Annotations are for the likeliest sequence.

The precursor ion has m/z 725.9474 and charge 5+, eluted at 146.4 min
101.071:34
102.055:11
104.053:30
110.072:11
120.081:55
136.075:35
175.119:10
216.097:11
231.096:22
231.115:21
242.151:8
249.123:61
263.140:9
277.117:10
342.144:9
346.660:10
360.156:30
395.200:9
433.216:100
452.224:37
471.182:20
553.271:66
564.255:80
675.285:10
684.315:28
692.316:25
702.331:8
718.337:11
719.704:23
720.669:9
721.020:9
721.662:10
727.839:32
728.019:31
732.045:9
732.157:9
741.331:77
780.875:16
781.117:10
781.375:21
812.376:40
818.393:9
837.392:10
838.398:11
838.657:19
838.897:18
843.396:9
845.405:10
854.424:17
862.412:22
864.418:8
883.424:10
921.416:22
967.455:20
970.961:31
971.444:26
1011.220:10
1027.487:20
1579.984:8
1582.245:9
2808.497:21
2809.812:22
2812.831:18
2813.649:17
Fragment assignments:
y1: 175.119
y3: 395.200
y4: 452.224
y5: 553.271
y6: 684.315
y7: 741.331
y8: 812.376
y19^2+: 971.444
b2: 277.117
b23^3+: 843.396
b3-H2O: 360.156
a1: 102.055
a2: 249.123
GAS internal: 216.097
imm(Q): 101.071
imm(M): 104.053
imm(H): 110.072
imm(F): 120.081
imm(Y): 136.075
Ranked matches:
1. EFTESQLQ(+0.98)EGKHVIGLQMGSNRGASQAGMTGYGR (speculative, 30%)
2. EFTESQ(+0.98)LQEGKHVIGLQMGSNRGASQAGMTGYGR (speculative, 30%)
3. EFTESQLQEGKHVIGLQMGSNRGASQAGMTGYGR with an M+1 precursor (speculative, 15%)
4. EFTESQLQEGKHVIGLQMGSN(+0.98)RGASQAGMTGYGR (speculative, 5%)

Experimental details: Origin (species): Homo sapiens. The sample was digested using trypsin. The fragmentation method was HCD.